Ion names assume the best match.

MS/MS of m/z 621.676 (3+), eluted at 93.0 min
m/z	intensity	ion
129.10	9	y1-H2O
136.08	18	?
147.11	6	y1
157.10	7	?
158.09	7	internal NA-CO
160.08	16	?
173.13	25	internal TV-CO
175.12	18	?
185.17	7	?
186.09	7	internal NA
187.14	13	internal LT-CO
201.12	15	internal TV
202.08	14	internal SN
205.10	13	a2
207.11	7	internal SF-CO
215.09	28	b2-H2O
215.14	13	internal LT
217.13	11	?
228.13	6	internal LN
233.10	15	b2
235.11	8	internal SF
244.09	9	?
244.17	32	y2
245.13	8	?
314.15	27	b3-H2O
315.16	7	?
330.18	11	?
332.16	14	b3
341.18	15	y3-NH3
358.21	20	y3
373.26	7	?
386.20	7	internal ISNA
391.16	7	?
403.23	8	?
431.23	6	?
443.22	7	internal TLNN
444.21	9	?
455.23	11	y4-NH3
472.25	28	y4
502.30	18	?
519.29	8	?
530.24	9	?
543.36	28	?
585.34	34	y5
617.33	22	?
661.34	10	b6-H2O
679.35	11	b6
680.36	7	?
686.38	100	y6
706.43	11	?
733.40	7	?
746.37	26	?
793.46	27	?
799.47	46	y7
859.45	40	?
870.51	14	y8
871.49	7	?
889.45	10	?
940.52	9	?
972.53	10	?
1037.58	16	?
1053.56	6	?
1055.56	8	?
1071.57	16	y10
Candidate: MTVLSFISNALTLNNPK
ID confidence: near certain
Formula: C83H139N21O25S; Monoisotopic mass: 1861.9972 Da; Intensity explained: 58%; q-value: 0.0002; Precursor neutral mass: 1862.006 Da; Order taken from the database: M1-T2, L4-F6, S8-N9

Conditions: Protein digestion was performed with trypsin. Ion dissociation was performed by HCD.